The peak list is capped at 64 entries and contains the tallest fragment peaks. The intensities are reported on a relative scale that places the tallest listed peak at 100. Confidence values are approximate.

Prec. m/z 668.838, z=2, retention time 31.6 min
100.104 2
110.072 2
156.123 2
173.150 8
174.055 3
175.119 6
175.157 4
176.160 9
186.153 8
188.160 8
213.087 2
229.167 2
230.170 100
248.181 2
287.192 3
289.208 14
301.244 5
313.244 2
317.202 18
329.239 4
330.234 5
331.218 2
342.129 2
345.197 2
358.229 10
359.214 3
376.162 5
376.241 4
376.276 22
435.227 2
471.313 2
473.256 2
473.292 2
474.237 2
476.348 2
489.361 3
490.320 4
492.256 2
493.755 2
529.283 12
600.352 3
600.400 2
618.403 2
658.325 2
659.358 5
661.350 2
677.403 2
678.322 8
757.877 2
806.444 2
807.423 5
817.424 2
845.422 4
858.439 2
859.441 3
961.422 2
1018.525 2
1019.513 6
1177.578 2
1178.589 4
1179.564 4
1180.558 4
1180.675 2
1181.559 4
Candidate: (tmt)-VTNDGEVW(diox)R
Conf.: weak
Precursor neutral mass: 1335.661 Da
Peaks accounted for: 175.119: y1; 492.256: y3; 678.322: y5; 329.239: b1; 659.358: b4; 845.422: b6; 376.162: y2-NH3; 301.244: a1; 817.424: a6; 230.170: cleaved tag

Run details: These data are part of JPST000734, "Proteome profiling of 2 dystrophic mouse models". The sample is from Mus musculus. Experimental condition: strain: C57BL/6 background; material: tibialis anterior muscle; health: mixed: healthy and Duchenne muscular dystrophy models; multiplexed genotypes: wild type, mdx, mdx52 (3 mice each); fraction: IEF fraction 36. Proteolysis: trypsin. Fragment spectra were generated by HCD and measured on Q Exactive.